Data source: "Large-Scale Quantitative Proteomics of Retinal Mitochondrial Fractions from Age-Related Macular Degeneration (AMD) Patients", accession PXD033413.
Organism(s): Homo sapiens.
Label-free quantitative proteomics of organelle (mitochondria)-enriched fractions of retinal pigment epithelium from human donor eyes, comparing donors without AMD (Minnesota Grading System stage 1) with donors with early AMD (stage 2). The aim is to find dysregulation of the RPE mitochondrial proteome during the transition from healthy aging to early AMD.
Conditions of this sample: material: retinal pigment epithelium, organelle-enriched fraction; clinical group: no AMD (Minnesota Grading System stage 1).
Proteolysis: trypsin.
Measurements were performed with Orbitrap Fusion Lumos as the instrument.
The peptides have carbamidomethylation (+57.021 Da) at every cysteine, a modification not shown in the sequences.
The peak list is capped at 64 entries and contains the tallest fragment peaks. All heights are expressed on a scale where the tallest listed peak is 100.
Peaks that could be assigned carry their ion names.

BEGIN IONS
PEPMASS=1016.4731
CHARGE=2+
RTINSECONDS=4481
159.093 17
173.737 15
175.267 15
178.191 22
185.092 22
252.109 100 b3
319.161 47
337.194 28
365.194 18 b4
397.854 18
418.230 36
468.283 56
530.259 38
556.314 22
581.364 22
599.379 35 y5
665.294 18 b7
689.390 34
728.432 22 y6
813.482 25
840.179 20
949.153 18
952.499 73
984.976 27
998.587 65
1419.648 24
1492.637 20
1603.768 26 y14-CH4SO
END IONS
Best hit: GGHINDAFM[Oxidation]TEDERLTPL
Confidence: 0.90
PTMs: oxidation on M9
Elemental formula: C86H134N24O31S
Error: -2.5 ppm
Explained intensity: 25%
Measured neutral mass: 2030.932 Da